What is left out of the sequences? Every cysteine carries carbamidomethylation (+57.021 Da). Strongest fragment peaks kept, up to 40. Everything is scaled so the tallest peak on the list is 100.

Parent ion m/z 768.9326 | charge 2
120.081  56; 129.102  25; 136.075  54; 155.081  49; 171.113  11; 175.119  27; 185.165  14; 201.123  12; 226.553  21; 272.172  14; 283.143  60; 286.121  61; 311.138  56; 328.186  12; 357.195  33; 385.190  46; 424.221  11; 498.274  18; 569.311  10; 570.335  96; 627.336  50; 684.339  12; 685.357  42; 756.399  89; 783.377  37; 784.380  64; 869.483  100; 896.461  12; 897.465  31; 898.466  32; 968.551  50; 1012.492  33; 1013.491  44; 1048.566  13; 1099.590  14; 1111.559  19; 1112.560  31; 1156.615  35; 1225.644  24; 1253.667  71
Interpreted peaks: 175.12 -> y1; 570.34 -> y6; 685.36 -> y7; 756.40 -> y8; 869.48 -> y9; 968.55 -> y10; 1099.59 -> y11; 1156.62 -> y12; 1253.67 -> y13; 627.34 -> y13++; 171.11 -> b2; 569.31 -> b6; 286.12 -> int. PGM; 385.19 -> int. PGMV; 498.27 -> int. PGMVL
Top hit: LGIPGMVLADGPAGLR, probability 99%
Chemical formula: C68H117N19O19S
Calculated mass: 1535.8494 Da
Mass error: +0.8 ppm
Matched intensity: 48%
Protein match: Beta-glucosidase-like glycosyl hydrolase (Ferpe_0440, H9UAN7)
Protein positions: 50-65
Order not fixed by the main ion series: L1-G2, G11-L15

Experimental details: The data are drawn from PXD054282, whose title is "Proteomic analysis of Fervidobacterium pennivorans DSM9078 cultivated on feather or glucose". This one is from Fervidobacterium pennivorans DSM 9078. Sample conditions: strain: DSM 9078; genome: CP003260. Protease: trypsin. The experiment used Orbitrap Exploris 480 as its mass spectrometer.